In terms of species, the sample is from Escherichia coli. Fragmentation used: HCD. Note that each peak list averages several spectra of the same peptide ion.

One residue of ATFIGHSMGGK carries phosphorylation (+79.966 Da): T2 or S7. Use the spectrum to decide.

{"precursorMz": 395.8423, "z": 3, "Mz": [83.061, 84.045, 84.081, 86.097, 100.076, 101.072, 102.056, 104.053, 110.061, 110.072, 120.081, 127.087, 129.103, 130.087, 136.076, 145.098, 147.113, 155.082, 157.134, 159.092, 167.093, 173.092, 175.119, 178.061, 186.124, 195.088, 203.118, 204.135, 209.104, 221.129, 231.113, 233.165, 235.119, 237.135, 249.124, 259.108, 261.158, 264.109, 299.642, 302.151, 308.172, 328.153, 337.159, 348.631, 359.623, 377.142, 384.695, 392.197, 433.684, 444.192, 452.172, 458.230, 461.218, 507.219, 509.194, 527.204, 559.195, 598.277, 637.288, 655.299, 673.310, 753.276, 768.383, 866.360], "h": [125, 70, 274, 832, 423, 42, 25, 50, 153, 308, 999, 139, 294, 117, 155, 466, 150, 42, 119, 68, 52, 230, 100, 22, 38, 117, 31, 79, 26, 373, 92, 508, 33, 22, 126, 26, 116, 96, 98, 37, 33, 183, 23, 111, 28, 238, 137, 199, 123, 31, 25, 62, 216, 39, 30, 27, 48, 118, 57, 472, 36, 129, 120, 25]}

Placement on S7 fits b2 at 173.092, y7++ at 377.142 and y7 at 753.276; placement on T2 does not. Site: S7. Peptide: ATFIGHS[Phospho]MGGK.

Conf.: confident, 99%
Peak annotations: 120.081 -> F immonium, 86.097 -> L/I immonium, 655.299 -> y7-H3PO4, 145.098 -> a2, 221.129 -> int. TF-CO, 110.072 -> H immonium, 129.103 -> y1-H2O, 84.081 -> K-NH3 immonium, 377.142 -> y7++, 173.092 -> b2, 461.218 -> y5-H3PO4, 392.197 -> y4, 328.153 -> y7-H3PO4++, 147.113 -> y1, 384.695 -> y8-H3PO4++, 753.276 -> y7, 249.124 -> int. TF, 433.684 -> y8++, 768.383 -> y8-H3PO4, 598.277 -> y6-H3PO4, 195.088 -> int. GH, 130.087 -> y1-NH3, 261.158 -> y3, 348.631 -> y6++, 299.642 -> y6-H3PO4++, 231.113 -> y5-H3PO4++, 204.135 -> y2, 458.230 -> y9-H3PO4++, 167.093 -> int. GH-CO, 104.053 -> M immonium, 559.195 -> y5, 155.082 -> b2-H2O, 507.219 -> y9++, 186.124 -> y2-H2O, 302.151 -> b3-H2O, 308.172 -> int. IGH, 866.360 -> y8